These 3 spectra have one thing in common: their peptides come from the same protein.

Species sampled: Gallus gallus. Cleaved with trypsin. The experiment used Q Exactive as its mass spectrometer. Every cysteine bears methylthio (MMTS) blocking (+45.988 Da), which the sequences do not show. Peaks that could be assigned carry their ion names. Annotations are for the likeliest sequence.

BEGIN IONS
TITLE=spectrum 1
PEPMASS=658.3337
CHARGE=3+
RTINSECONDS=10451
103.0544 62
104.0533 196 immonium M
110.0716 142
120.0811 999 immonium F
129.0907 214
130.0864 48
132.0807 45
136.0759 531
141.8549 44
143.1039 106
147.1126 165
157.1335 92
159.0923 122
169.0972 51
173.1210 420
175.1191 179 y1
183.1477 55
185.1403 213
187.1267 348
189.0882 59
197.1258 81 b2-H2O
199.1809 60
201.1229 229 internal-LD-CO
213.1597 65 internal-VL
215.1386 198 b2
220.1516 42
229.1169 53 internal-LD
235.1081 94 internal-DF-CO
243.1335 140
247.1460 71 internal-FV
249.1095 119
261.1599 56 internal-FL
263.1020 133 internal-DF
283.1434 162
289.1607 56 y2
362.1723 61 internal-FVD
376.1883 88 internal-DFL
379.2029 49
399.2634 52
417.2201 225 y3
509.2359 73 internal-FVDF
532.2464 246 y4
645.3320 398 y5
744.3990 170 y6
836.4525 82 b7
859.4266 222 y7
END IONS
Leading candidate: LTFVDFLMFDVLDQNR 99%

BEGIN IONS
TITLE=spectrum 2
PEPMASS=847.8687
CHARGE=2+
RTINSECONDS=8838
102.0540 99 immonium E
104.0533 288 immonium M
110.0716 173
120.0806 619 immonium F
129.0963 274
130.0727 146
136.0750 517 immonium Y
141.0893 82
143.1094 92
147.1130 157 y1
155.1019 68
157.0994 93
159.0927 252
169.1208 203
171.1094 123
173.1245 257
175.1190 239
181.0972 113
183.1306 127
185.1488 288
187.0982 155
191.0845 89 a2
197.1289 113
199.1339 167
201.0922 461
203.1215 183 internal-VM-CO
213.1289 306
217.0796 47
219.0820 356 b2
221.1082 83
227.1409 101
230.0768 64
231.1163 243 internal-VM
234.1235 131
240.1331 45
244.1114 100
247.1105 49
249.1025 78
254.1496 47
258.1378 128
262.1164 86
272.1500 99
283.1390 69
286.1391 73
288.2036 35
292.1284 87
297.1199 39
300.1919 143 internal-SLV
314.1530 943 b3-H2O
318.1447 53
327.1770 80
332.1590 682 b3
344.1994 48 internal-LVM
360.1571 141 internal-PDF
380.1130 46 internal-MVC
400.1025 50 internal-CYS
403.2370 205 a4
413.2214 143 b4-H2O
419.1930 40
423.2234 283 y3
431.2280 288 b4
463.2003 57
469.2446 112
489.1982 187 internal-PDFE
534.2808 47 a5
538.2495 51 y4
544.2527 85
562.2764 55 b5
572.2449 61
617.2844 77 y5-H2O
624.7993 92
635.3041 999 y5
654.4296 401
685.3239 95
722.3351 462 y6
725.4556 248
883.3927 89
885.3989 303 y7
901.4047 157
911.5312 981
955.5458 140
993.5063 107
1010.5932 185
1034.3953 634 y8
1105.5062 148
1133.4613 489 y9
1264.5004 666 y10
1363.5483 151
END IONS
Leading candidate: MSLVMVCYSPDFEK 99%
Probable second peptide in the scan: TFGHELSEFGLDNSVGEAPVVAIR, charge 3, m/z 848.76; its peaks: y1 175.12, y2 288.20, b5 572.24, y6 654.43, b8 901.40, y9 911.53, y10 1010.59

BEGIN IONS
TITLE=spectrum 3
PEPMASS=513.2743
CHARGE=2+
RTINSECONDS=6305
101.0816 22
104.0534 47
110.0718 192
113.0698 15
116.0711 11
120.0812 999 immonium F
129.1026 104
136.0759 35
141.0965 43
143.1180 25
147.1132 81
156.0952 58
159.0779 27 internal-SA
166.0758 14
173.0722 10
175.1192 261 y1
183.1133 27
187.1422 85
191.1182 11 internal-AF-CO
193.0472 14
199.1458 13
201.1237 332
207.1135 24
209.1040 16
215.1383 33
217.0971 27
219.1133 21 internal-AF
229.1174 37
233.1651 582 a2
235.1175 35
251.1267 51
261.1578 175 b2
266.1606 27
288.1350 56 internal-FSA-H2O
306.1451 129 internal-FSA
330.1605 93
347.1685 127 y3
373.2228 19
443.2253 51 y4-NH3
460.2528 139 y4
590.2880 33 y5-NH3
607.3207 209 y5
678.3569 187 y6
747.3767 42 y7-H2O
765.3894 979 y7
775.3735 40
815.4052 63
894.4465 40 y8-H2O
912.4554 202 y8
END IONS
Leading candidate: LFSAFLGDR 99%

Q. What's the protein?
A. glutathione transferase (LOC107050492, A0A8V1AI83).

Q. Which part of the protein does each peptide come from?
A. MSLVMVCYSPDFEK (166-179), LFSAFLGDR (194-202), LTFVDFLMFDVLDQNR (210-225).

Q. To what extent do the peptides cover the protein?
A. 14% of the protein: 39 of 277 residues.